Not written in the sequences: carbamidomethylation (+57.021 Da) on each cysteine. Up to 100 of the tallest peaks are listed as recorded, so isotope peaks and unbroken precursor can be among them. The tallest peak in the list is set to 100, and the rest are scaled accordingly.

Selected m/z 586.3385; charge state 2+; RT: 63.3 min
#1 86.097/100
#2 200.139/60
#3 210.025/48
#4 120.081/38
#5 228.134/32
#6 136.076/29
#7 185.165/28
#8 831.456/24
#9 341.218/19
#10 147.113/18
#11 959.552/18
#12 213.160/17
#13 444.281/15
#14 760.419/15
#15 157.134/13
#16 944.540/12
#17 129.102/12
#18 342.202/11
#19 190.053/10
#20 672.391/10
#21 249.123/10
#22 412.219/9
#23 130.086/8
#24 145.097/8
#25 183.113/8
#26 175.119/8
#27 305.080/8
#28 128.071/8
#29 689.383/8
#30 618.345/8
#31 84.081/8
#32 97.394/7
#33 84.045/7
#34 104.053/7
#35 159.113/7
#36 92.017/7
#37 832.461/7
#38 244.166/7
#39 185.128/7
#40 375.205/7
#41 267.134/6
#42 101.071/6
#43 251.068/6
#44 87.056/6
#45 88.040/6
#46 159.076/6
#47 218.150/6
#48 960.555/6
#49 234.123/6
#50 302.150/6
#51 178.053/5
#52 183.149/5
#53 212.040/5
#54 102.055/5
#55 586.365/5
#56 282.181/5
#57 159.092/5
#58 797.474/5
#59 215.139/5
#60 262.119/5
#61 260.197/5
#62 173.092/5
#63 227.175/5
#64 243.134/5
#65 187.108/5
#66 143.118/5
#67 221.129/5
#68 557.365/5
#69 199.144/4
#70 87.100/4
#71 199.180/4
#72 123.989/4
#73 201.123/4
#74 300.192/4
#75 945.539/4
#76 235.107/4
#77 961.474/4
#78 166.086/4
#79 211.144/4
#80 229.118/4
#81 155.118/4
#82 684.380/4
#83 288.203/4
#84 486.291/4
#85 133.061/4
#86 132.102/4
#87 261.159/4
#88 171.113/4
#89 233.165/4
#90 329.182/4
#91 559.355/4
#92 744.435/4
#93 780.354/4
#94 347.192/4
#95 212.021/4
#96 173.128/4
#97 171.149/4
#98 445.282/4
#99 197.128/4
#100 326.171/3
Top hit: NLLAAASALEAK
P(correct): 99%
Modifications: none | Formula: C51H90N14O17 | Calculated monoisotopic mass: 1170.6608 Da | Precursor error: +1.4 ppm | Matched intensity: 39% | Bond coverage: 8 of 11 | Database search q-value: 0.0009 | From protein: Dynactin subunit 2 (PLOB_00041221, A0ABN8PBH8) | Residues: 271-282 | Species: Porites lobata | Neutral mass: 1170.662 Da | Order taken from the database: N1-L2, S7-L9
Peak assignments:
- 84.045: imm. E-H2O
- 84.081: imm. K-NH3
- 86.097: imm. L/I
- 87.056: a1
- 87.100: imm. L/I M+1
- 102.055: imm. E
- 129.102: y1-H2O
- 130.086: y1-NH3
- 147.113: y1
- 200.139: a2
- 201.123: y2-NH3
- 218.150: y2
- 228.134: b2
- 329.182: y3-H2O
- 341.218: b3
- 347.192: y3
- 618.345: y6
- 689.383: y7
- 760.419: y8
- 831.456: y9
- 832.461: y9 M+1
- 944.540: y10
- 945.539: y10 M+1

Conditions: Sample source (organism): Porites lobata. Sample conditions: material: coral fragment; extract: host S9 post-mitochondrial protein fraction, tryptic digest. The protease here was trypsin. Measured on Q Exactive (HCD).